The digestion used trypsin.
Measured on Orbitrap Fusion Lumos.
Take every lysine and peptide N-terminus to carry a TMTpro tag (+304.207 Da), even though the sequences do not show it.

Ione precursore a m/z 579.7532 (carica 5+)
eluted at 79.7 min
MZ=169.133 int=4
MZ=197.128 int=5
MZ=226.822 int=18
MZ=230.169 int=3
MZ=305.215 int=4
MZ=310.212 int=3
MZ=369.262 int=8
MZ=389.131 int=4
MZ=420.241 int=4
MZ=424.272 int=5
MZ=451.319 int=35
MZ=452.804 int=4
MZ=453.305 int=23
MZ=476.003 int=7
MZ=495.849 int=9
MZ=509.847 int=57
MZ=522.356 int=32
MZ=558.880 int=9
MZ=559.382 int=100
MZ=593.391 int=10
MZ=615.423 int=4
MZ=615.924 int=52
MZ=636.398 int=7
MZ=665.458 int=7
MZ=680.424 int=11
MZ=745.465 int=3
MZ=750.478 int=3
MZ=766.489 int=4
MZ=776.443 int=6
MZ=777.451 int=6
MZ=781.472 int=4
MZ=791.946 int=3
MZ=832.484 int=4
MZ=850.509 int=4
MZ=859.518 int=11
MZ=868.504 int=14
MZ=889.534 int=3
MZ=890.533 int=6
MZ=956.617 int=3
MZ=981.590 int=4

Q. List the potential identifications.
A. KPALVIVSDADPVISTSAAK
Reliability: 99%
Alternatives: none found

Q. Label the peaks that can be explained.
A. 169.133 [internal PV-CO] | 197.128 [internal PV] | 305.215 [cleaved tag] | 310.212 [internal PVI] | 369.262 [b1²⁺] | 389.131 [internal SDAD] | 451.319 [y1] | 453.305 [b3²⁺] | 509.847 [b4²⁺] | 522.356 [y2] | 559.382 [b5²⁺] | 593.391 [y3] | 615.924 [b6²⁺] | 665.458 [b7²⁺] | 680.424 [y4] | 766.489 [b9²⁺] | 781.472 [y5] | 859.518 [b11²⁺] | 868.504 [y6] | 981.590 [y7]

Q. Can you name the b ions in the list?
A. b1, b3, b4, b5, b6, b7, b9 and b11.